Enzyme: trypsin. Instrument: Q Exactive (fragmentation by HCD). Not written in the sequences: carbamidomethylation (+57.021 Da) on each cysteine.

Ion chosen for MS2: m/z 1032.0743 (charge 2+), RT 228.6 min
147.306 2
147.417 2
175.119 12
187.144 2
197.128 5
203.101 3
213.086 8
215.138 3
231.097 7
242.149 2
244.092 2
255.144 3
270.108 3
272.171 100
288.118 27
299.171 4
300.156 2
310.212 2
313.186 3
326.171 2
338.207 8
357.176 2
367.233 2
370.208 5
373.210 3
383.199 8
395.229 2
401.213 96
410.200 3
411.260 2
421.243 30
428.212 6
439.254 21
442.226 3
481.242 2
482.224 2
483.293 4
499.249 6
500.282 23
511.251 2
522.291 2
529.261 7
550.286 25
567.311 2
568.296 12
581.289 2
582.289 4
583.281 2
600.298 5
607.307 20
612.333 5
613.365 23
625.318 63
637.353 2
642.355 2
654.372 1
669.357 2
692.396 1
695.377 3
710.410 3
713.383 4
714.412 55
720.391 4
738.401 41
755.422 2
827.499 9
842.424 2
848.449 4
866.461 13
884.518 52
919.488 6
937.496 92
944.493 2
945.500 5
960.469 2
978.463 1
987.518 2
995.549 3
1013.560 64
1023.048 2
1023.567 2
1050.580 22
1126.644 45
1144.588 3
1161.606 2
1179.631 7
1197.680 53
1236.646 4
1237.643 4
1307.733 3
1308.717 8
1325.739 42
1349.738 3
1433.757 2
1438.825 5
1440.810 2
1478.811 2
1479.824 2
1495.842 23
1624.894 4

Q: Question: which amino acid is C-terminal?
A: R, that is, arginine.

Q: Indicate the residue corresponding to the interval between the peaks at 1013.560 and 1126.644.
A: The separation is 113.084, consistent with leucine or isoleucine (L/I) at residue mass 113.084.

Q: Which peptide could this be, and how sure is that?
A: (-17.03)-QLLTEGLQAIEGITLVEPR [0.99]

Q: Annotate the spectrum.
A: 272.171 y2; 401.213 y3; 937.496 b9; 1013.560 y9; 625.318 b6; 714.412 y6; 1197.680 y11; 884.518 y8; 1126.644 y10; 1325.739 y12; 738.401 b7; 421.243 b4-H2O; 288.118 TEG internal; 550.286 b5-H2O; 1495.842 y14; 500.282 y4; 613.365 y5; 1050.580 b10; 439.254 b4; 607.307 b6-H2O; 866.461 b8; 568.296 b5; 175.119 y1; 827.499 y7; 1308.717 y12-NH3; 213.086 TE-H2O internal; 383.199 y3-H2O; 338.207 b3; 231.097 TE internal; 1179.631 b11; 919.488 b9-H2O; 428.212 EGLQ internal; 197.128 a2; 1438.825 y13; 370.208 GLQA internal; 1237.643 b12 M+1; 1236.646 b12; 1624.894 y15; 720.391 b7-H2O; 299.171 GLQ internal; 848.449 b8-H2O; 270.108 TEG-H2O internal; 710.410 a7; 995.549 y9-H2O; 1307.733 y12-H2O; 442.226 QAIE internal; 255.144 y2-NH3; 313.186 LQA internal; 215.138 LT internal; 1349.738 b13; 203.101 TE-CO internal; 300.156 EGL internal; 1161.606 b11-H2O; 326.171 VEP internal; 242.149 LQ internal; 187.144 LT-CO internal; 411.260 a4; 1479.824 y14-NH3 M+1; 1433.757 b14-NH3; 310.212 a3; 1478.811 y14-NH3; 654.372 y12-H2O²⁺

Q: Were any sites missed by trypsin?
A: It has none.